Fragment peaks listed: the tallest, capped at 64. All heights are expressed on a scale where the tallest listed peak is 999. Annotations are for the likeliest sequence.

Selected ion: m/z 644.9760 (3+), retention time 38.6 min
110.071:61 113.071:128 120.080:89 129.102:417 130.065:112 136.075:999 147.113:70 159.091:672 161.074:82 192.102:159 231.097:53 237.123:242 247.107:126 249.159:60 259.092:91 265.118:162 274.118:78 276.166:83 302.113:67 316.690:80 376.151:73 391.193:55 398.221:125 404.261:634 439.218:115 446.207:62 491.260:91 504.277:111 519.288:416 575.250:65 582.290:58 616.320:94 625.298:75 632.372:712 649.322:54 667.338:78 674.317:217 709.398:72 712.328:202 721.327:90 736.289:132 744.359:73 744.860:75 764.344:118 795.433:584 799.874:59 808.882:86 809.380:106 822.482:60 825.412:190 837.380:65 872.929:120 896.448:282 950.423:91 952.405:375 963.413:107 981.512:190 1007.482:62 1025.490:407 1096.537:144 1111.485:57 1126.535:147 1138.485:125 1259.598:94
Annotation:
y1-H2O 129.102
Imm-Y 136.075
y1 147.113
Imm-W 159.091
a2 161.074
internal EE-CO 231.097
internal EE 259.092
internal DW-CO 274.118
internal DW 302.113
y5(2+) 316.690
y6(2+) 398.221
y3 404.261
b4 446.207
y7(2+) 491.260
y4 519.288
b5 575.250
y13(3+) 582.290
y5 632.372
b6 674.317
y11(2+) 744.359
y11(2+) isotope 744.860
y6 795.433
y12-H2O(2+) 799.874
y12(2+) 808.882
a7 809.380
b7 837.380
y13(2+) 872.929
b8 952.405
y7 981.512
y8 1096.537
b9 1138.485
y9 1259.598
Likeliest peptide: GMKEEVYDWYLDTRK
Match confidence: 99%
Other contenders: none
PTMs: none
Calculated monoisotopic mass: 1931.9087 Da
Precursor mass error: -1.3 ppm
Matched intensity: 65%
Cleavages seen: 12 of 14
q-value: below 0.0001
Protein: Asparagine--tRNA ligase (asnS, A0A2M8TUD0)
Protein's organism: Prevotella intermedia
Measured neutral mass: 1931.906 Da
Residues the ladder does not order: G1-M2, T13-R14

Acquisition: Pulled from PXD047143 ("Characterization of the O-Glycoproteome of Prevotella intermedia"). Species: Prevotella intermedia ATCC 25611 = DSM 20706. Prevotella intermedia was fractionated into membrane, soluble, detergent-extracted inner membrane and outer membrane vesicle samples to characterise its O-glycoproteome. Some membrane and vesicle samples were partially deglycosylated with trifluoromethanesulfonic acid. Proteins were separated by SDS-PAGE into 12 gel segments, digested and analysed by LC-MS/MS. Digestion protease: trypsin. The instrument in this experiment was Orbitrap Fusion Lumos.